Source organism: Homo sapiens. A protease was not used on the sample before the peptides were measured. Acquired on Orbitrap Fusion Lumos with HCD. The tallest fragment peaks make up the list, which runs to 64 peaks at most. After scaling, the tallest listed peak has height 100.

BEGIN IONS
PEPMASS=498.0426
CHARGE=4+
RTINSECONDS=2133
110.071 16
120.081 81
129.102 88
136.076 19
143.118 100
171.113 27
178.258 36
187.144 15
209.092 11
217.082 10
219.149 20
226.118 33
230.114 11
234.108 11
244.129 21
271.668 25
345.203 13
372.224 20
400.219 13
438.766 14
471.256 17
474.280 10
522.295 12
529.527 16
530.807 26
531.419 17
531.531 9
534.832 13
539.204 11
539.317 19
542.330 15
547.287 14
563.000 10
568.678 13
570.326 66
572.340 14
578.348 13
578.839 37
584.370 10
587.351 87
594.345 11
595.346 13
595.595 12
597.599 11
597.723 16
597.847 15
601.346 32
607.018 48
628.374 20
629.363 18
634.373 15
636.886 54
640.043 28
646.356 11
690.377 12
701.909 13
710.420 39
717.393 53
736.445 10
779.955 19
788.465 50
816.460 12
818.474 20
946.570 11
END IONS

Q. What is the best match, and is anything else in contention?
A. AVDKGVFVLNKKNKLTQS
Confidence in the match: very strong, 99%

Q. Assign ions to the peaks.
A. 234.108 is y(2), 690.377 is y(6), 818.474 is y(7), 946.570 is y(8), 530.807 is y(9)²⁺, 587.351 is y(10)²⁺, 636.886 is y(11)²⁺, 710.420 is y(12)²⁺, 788.465 is y(14)²⁺, 568.678 is y(15)³⁺, 607.018 is y(16)³⁺, 640.043 is y(17)³⁺, 171.113 is b(2), 471.256 is b(5), 570.326 is b(6), 717.393 is b(7), 816.460 is b(8), 522.295 is b(10)²⁺, 217.082 is y(2)-NH3, 578.348 is y(10)-H2O²⁺, 578.839 is y(10)-NH3²⁺, 628.374 is y(11)-NH3²⁺, 701.909 is y(12)-NH3²⁺, 779.955 is y(14)-NH3²⁺, 400.219 is b(8)-NH3²⁺, 143.118 is a(2), 542.330 is a(6), 230.114 is internal TQ, 244.129 is internal DK, 120.081 is immonium F